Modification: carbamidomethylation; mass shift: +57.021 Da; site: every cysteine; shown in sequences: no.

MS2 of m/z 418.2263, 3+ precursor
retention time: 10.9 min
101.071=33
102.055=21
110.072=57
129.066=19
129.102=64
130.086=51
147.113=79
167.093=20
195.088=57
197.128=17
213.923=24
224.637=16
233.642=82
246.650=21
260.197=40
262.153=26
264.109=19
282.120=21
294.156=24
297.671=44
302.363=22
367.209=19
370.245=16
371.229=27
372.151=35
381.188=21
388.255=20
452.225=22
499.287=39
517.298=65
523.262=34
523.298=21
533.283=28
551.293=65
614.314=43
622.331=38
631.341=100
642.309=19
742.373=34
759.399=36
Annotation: 147.113 -> y1 +K | 260.197 -> y2 +I | 388.255 -> y3 +Q | 517.298 -> y4 +E | 631.341 -> y5 +N | 759.399 -> y7 +GA | 294.156 -> b3 +VGH | 381.188 -> b4 +S | 551.293 -> b6 +LG | 622.331 -> b7 +A | 130.086 -> y1-NH3 | 370.245 -> y3-H2O | 371.229 -> y3-NH3 | 499.287 -> y4-H2O | 614.314 -> y5-NH3 | 742.373 -> y7-NH3 | 533.283 -> b6-H2O | 129.102 -> a2 | 523.298 -> a6 | 129.066 -> int(GA) | 167.093 -> int(GH-CO) | 195.088 -> int(GH) | 264.109 -> int(GHS-H2O) | 282.120 -> int(GHS) | 372.151 -> int(NEQ) | 101.071 -> imm Q | 102.055 -> imm E | 110.072 -> imm H
Likeliest peptide: VGHSLGANEQIK
Match confidence: 99%
Modifications: none | Formula: C53H89N17O18 | Theoretical neutral mass: 1251.6571 Da | Precursor error: -0.1 ppm | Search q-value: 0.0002 | Specificity: one end was not made by the enzyme

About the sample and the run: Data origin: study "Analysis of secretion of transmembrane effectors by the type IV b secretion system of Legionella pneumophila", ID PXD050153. Sample organism: Legionella pneumophila. Protein cleavage by trypsin. The mass spectrometer used was Q Exactive, with HCD as the fragmentation method.